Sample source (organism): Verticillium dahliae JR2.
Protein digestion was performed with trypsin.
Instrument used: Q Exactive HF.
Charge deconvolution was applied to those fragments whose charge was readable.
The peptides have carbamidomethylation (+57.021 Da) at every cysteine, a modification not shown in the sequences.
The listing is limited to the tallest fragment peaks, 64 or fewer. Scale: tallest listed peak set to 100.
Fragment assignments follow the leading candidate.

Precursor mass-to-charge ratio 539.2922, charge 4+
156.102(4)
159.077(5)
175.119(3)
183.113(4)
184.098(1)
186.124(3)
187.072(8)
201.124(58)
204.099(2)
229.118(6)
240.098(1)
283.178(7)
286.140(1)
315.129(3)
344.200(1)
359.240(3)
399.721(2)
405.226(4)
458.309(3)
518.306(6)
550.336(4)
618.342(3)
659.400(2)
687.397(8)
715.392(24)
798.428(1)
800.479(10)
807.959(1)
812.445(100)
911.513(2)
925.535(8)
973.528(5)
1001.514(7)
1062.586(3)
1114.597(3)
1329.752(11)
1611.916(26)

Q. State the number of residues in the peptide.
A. The peptide is 20 residues long.

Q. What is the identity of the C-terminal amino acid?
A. R, arginine.

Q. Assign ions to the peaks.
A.
ion	m/z
y1	175.119
y3	359.240
y4	458.309
y5	618.342
y6	715.392
y7	812.445
y8	925.535
y9	1062.586
y12	1329.752
y15	1611.916
b2	229.118
b3	286.140
a2	201.124
GE-CO internal	159.077
GK internal	186.124
GE internal	187.072
PGK internal	283.178
GEQ internal	315.129
PGLH internal	405.226
PGLHL internal	518.306
PGKPGL internal	550.336

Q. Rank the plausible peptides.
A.
  DLGEQPGKPGLHLPPCVLAR (prob. 99%)

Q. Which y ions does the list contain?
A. y1, y3, y4, y5, y6, y7, y8, y9, y12 and y15.